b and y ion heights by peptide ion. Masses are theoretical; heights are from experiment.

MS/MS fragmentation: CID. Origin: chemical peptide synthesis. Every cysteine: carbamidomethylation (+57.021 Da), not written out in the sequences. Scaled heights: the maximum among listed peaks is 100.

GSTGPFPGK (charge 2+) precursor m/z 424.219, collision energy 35
145.061;7.0[b2] 147.113;4.1[y1] 204.134;6.3[y2] 246.108;4.5[b3] 273.158;9.4[y5(2+)]
301.187;97.2[y3] 303.130;24.5[b4] 352.192;100.0[y7(2+)] 395.708;7.7[y8(2+)] 400.183;3.5[b5]
448.255;2.6[y4] 545.308;95.8[y5] 547.251;67.9[b6] 602.330;72.9[y6] 644.304;3.7[b7]
701.325;4.2[b8] 703.377;38.2[y7]

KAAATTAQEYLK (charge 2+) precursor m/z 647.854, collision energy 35
200.139;2.5[b2] 260.197;13.1[y2] 271.176;8.5[b3] 342.214;22.5[b4] 372.206;3.7[b8(2+)]
376.203;0.2[y6(2+)] 423.260;25.3[y3] 436.727;3.7[b9(2+)] 443.261;7.9[b5] 477.251;0.2[y8(2+)]
544.309;11.0[b6] 548.288;0.3[y10(2+)] 552.303;12.4[y4] 574.801;5.0[b11(2+)] 583.806;1.0[y11(2+)]
615.346;9.9[b7] 680.361;17.5[y5] 743.405;9.6[b8] 751.398;34.2[y6] 852.446;45.1[y7]
872.447;37.4[b9] 953.494;69.9[y8] 1024.531;41.7[y9] 1035.510;35.0[b10] 1095.568;90.7[y10]
1148.595;43.9[b11] 1166.605;100.0[y11]

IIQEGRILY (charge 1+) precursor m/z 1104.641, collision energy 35
355.234;5.8[b3] 408.249;0.6[y3] 484.277;6.4[b4] 541.298;3.5[b5] 564.350;4.3[y4]
621.372;100.0[y5] 697.399;88.5[b6] 750.414;15.0[y6] 810.483;28.4[b7] 878.473;10.9[y7]
923.567;68.0[b8] 991.557;6.5[y8]

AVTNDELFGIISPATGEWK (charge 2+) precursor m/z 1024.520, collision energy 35
333.192;1.7[y2] 386.203;0.1[b4] 462.235;0.5[y3] 501.230;5.3[b5] 519.256;3.6[y4]
551.301;0.1[y10(2+)] 579.811;0.2[y11(2+)] 620.304;5.0[y5] 630.273;1.3[b6] 653.346;0.2[y12(2+)]
691.341;1.3[y6] 743.357;5.8[b7] 774.409;2.7[y14(2+)] 788.394;51.7[y7] 875.426;100.0[y8]
890.425;18.3[b8] 939.468;4.5[y17(2+)] 947.447;6.4[b9] 988.510;59.6[y9] 1060.531;29.5[b10]
1101.594;8.1[y10] 1158.615;42.1[y11] 1173.615;43.0[b11] 1260.647;22.5[b12] 1305.684;18.5[y12]
1357.700;0.7[b13] 1418.768;4.6[y13] 1428.737;3.8[b14] 1529.785;3.5[b15] 1547.810;2.9[y14]
1586.806;0.4[b16] 1662.837;1.2[y15] 1715.849;2.3[b17] 1877.928;0.1[y17] 1901.928;3.2[b18]

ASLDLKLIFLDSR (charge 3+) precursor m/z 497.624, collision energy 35
159.076;4.6[b2] 175.119;1.3[y1] 189.093;0.5[y3(2+)] 245.635;6.5[y4(2+)] 262.151;17.4[y2]
272.160;1.5[b3] 314.687;0.4[b6(2+)] 319.169;28.5[y5(2+)] 371.229;2.3[b7(2+)] 375.711;6.0[y6(2+)]
377.178;37.2[y3] 387.187;4.6[b4] 427.771;19.5[b8(2+)] 432.253;2.3[y7(2+)] 490.262;28.3[y4]
500.271;0.3[b5] 501.305;1.1[b9(2+)] 552.842;14.6[y9(2+)] 557.847;6.8[b10(2+)] 610.356;54.2[y10(2+)]
615.361;9.9[b11(2+)] 628.366;3.3[b6] 637.330;46.8[y5] 658.877;0.7[b12(2+)] 666.898;100.0[y11(2+)]
710.414;12.5[y12(2+)] 741.451;14.1[b7] 750.414;2.0[y6] 854.535;18.3[b8] 863.499;1.2[y7]
991.594;0.1[y8] 1001.603;6.0[b9]

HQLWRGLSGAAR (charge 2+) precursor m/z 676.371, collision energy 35
246.156;3.5[y2] 266.125;31.4[b2] 316.180;3.4[y7(2+)] 317.193;3.1[y3] 374.215;8.6[y4]
379.209;16.1[b3] 389.709;1.3[b6(2+)] 394.230;1.2[y8(2+)] 446.251;3.0[b7(2+)] 461.247;16.9[y5]
487.270;8.9[y9(2+)] 489.767;3.9[b8(2+)] 518.278;7.2[b9(2+)] 543.812;27.3[y10(2+)] 553.796;29.1[b10(2+)]
565.288;10.3[b4] 574.331;14.4[y6] 589.315;35.6[b11(2+)] 607.841;18.8[y11(2+)] 631.352;100.0[y7]
721.389;29.3[b5] 778.411;4.4[b6] 787.453;4.2[y8] 891.495;10.1[b7] 973.533;5.1[y9]
978.527;4.1[b8] 1035.548;4.0[b9] 1086.617;5.4[y10] 1106.585;11.2[b10] 1177.623;58.0[b11]
1214.675;1.2[y11]

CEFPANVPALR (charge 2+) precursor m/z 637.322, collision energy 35
278.184;3.2[y5(2+)] 288.203;6.4[y2] 290.081;27.2[b2] 335.206;5.3[y6(2+)] 359.240;16.3[y3]
419.251;17.5[y8(2+)] 437.149;64.7[b3] 456.293;55.5[y4] 492.785;24.1[y9(2+)] 534.202;7.5[b4]
555.361;19.5[y5] 557.306;16.8[y10(2+)] 605.239;92.5[b5] 669.404;9.3[y6] 719.282;9.6[b6]
740.441;15.8[y7] 818.350;32.5[b7] 837.494;100.0[y8] 915.403;16.1[b8] 984.562;23.7[y9]
986.440;8.0[b9] 1099.524;20.7[b10] 1113.605;1.1[y10]

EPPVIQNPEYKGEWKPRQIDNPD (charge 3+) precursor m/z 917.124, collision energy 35
324.155;0.3[b3] 345.140;6.2[y3] 423.224;0.4[b4] 429.209;0.2[y7(2+)] 460.167;0.7[y4]
477.736;0.9[y8(2+)] 536.308;1.7[b5] 541.783;2.3[y9(2+)] 573.251;1.4[y5] 634.823;10.4[y10(2+)]
648.335;0.4[b11(2+)] 664.366;2.0[b6] 676.846;0.8[b12(2+)] 699.344;1.9[y11(2+)] 701.310;1.9[y6]
727.855;6.3[y12(2+)] 741.367;0.4[b13(2+)] 778.409;2.5[b7] 791.902;6.5[y13(2+)] 857.411;2.1[y7]
873.434;25.0[y14(2+)] 898.454;2.2[b15(2+)] 937.955;2.6[y15(2+)] 954.464;37.0[y8] 986.482;61.5[y16(2+)]
1004.505;8.0[b9] 1043.503;66.0[y17(2+)] 1082.559;5.8[y9] 1089.061;1.5[b18(2+)] 1107.532;100.0[y18(2+)]
1145.603;2.2[b19(2+)] 1164.074;51.1[y19(2+)] 1167.568;0.9[b10] 1203.116;15.9[b20(2+)] 1213.609;9.5[y20(2+)]
1262.135;65.4[y21(2+)] 1268.638;5.1[y10] 1295.663;0.6[b11] 1308.664;0.1[b22(2+)] 1310.661;0.1[y22(2+)]
1352.684;0.4[b12] 1397.681;0.2[y11] 1454.702;1.9[y12] 1481.727;1.3[b13] 1582.797;0.2[y13]
1667.806;0.3[b14] 1745.861;0.1[y14] 1971.956;0.2[y16]